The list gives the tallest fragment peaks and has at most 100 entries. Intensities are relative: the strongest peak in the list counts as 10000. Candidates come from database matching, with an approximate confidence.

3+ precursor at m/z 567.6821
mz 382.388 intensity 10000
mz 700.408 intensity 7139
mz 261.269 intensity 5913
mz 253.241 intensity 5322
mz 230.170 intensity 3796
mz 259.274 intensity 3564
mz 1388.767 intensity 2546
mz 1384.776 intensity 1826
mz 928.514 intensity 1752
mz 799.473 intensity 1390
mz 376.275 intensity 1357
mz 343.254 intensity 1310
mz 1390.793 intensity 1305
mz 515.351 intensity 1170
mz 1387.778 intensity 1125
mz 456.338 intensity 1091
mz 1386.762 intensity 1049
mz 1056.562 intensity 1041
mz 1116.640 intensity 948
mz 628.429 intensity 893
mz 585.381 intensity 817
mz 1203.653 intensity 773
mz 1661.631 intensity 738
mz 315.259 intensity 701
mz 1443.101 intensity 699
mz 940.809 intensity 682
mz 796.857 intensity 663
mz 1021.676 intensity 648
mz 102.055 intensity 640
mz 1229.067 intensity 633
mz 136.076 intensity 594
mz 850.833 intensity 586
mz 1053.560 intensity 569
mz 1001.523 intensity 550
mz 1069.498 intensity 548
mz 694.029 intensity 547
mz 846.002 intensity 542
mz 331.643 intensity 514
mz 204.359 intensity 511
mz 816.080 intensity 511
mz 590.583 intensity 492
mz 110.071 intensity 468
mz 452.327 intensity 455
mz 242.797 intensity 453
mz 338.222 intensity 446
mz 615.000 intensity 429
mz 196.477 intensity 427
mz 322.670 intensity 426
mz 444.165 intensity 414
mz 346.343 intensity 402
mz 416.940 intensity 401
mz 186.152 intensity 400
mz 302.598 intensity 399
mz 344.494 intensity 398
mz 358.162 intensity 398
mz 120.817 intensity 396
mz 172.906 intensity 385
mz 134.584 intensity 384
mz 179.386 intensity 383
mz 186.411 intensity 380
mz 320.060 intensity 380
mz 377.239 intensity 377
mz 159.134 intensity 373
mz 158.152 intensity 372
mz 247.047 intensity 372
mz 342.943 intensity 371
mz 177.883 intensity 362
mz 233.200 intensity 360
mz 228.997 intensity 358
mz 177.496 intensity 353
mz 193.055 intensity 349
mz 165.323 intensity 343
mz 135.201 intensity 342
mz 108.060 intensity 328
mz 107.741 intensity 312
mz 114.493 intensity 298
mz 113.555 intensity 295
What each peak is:
mz,ion
700.408,b4
230.170,tag ion
928.514,b6
799.473,b5
376.275,y1
343.254,b1
515.351,y2-NH3
456.338,b2
1056.562,b7
1116.640,y7
628.429,y3-NH3
585.381,b3
315.259,a1
102.055,imm E
358.162,internal LED
Likeliest peptide: (tmt)-LLEDVEQIRK(tmt) (high)
Molecular formula: C70[13C]8H135N17[15N]2O22
Calculated mass: 1700.0238 Da
Precursor error: +0.4 ppm
Bonds covered: 8 of 9
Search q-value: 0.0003
From protein: Uncharacterized protein (MGAL_10B021549, A0A8B6HT71)
Protein's organism: Mytilus galloprovincialis
Neutral mass: 1700.024 Da
Stretches of unproven order: I8-R9

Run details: Sample: Mytilus galloprovincialis. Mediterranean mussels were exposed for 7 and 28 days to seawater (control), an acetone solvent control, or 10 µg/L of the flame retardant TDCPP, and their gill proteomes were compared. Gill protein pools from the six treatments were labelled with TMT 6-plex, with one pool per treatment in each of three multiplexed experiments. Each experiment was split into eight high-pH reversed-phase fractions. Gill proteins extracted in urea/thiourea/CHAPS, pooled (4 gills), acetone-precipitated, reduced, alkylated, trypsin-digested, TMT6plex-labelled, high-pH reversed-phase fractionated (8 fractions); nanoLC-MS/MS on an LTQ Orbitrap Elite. The sample: run type: fraction series; material: gills; mixed conditions: control, solvent control (acetone) and TDCPP 10 µg/L at 7 and 28 days; extract: high pH reversed-phase peptide fraction; fraction: fraction 4. Enzyme: trypsin. For these measurements the instrument was LTQ Orbitrap Elite.